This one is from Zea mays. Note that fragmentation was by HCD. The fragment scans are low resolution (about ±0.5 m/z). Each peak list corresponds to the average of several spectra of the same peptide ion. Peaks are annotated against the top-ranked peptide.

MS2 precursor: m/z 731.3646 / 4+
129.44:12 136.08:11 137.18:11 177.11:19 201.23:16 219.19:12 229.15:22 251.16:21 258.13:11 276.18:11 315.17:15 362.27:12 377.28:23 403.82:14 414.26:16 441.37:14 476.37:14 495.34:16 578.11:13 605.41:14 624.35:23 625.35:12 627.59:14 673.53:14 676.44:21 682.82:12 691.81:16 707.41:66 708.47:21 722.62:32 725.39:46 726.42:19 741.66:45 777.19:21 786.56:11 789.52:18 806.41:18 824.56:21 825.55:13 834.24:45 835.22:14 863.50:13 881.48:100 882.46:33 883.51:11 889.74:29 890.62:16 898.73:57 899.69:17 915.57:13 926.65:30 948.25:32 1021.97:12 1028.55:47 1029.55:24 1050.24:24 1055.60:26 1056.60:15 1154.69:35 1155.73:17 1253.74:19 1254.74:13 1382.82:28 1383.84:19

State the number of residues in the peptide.
It has 26 residues.

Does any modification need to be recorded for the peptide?
Modifications to report: none.

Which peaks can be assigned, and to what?
276.18 (y2) | 377.28 (y3) | 476.37 (y4) | 605.41 (y5) | 676.44 (y6) | 789.52 (y7) | 926.65 (y8) | 1055.60 (y9) | 1154.69 (y10) | 578.11 (y10²⁺) | 1253.74 (y11) | 627.59 (y11²⁺) | 1382.82 (y12) | 741.66 (y13²⁺) | 777.19 (y14²⁺) | 834.24 (y15²⁺) | 898.73 (y16²⁺) | 948.25 (y17²⁺) | 1021.97 (y18²⁺) | 1050.24 (y19²⁺) | 251.16 (b2) | 495.34 (b4) | 624.35 (b5) | 725.39 (b6) | 824.56 (b7) | 881.48 (b8) | 441.37 (b8²⁺) | 1028.55 (b9) | 362.27 (b3-H2O) | 707.41 (b6-H2O) | 806.41 (b7-H2O) | 863.50 (b8-H2O) | 625.35 (b5+i) | 708.47 (b6-H2O+i) | 726.42 (b6+i) | 825.55 (b7+i) | 882.46 (b8+i) | 1029.55 (b9+i) | 1056.60 (y9+i) | 1155.73 (y10+i) | 1254.74 (y11+i) | 1383.84 (y12+i)

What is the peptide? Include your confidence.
{"HLEDETVGFVENAVEVVEHLAEVTEK": "99%"}

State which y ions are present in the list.
y2, y3, y4, y5, y6, y7, y8, y9, y10, y11, y12, y13, y14, y15, y16, y17, y18 and y19.